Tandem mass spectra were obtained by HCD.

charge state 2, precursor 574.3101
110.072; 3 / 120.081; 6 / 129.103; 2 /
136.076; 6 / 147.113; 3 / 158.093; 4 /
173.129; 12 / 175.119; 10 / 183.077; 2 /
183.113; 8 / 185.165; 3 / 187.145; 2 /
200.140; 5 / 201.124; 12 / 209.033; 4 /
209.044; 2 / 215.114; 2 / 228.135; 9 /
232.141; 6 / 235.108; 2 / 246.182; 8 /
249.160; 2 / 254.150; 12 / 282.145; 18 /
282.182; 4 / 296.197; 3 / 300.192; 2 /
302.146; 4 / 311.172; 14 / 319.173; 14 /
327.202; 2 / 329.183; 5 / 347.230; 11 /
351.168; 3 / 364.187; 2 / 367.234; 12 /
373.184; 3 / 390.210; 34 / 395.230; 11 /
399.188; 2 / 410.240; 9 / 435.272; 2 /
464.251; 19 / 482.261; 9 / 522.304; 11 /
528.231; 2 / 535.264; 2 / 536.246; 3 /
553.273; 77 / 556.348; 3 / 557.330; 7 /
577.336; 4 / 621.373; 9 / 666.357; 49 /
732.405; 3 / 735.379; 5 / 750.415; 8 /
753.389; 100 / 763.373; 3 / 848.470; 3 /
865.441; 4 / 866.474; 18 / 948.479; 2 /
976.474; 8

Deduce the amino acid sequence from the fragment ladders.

The precursor at m/z 574.3101 with charge 2+ has a neutral mass of 1146.606 Da.

y ions, from the C-terminus, starting at water plus a proton (19.018):
y1 175.119: +156.101 = R
y2 232.141: +57.022 = G
y3 319.173: +87.032 = S
y4 390.210: +71.037 = A
y5 553.273: +163.063 = Y
y6 666.357: +113.084 = L/I
y7 753.389: +87.032 = S
y8 866.474: +113.085 = L/I
Interval from the last y ion to the full peptide (MH+): 281.14 = an open gap

b ladder, read from the N-terminal end, beginning with a proton (1.007):
b? 183.077: +182.070 = an open gap
b? 282.145: +99.068 = V
b? 395.230: +113.085 = L/I
b? 482.261: +87.031 = S

That gives [182.070]VLSLYASGR; these steps do not settle the rest. Mass does not tell L from I, so L stands for either.

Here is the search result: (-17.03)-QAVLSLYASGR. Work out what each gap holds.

Gap 182.070 -> (-17.03)-QA (182.069)
Total: 1146.603 Da calculated, 1146.606 Da from the precursor.

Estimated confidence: 99%
Peak annotations: y1 (175.119) | y2 (232.141) | y3 (319.173) | y4 (390.210) | y5 (553.273) | y6 (666.357) | y7 (753.389) | y8 (866.474) | b2 (183.077) | b3 (282.145) | b4 (395.230) | b5 (482.261) | y1-NH3 (158.093) | y2-NH3 (215.114) | y3-NH3 (302.146) | y4-NH3 (373.184) | y5-H2O (535.264) | y5-NH3 (536.246) | y7-H2O (735.379) | y8-H2O (848.470) | b5-H2O (464.251) | b6-H2O (577.336) | a3 (254.150) | a4 (367.234) | internal LS-CO (173.129) | internal LS-H2O (183.113) | internal LS (201.124) | internal YA (235.108) | internal VLS-H2O (282.182) | internal VLS (300.192) | internal SLY (364.187) | Imm-Y (136.076)